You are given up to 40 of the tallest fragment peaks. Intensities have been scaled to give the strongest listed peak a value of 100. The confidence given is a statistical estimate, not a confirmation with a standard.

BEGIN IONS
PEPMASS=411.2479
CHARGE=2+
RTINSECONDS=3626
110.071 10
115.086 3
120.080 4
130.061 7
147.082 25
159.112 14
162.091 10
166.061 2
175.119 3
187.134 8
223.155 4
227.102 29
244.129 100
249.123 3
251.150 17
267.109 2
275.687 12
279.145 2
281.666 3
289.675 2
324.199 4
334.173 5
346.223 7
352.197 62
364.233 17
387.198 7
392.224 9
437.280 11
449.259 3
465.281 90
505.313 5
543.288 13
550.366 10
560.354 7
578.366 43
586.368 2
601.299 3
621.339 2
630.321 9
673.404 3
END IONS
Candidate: TIHLIPQ
Match probability: 60%
Measured neutral mass: 820.481 Da
Interpreted peaks: H immonium 110.071; int IH-CO 223.155; y2-NH3 227.102; y2 244.129; int IH 251.150; a3 324.199; b3 352.197; int IHL 364.233; b4 465.281; b5-H2O 560.354; b5 578.366

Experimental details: Peptides were generated by digestion with trypsin. These spectra were measured on LTQ Orbitrap Elite.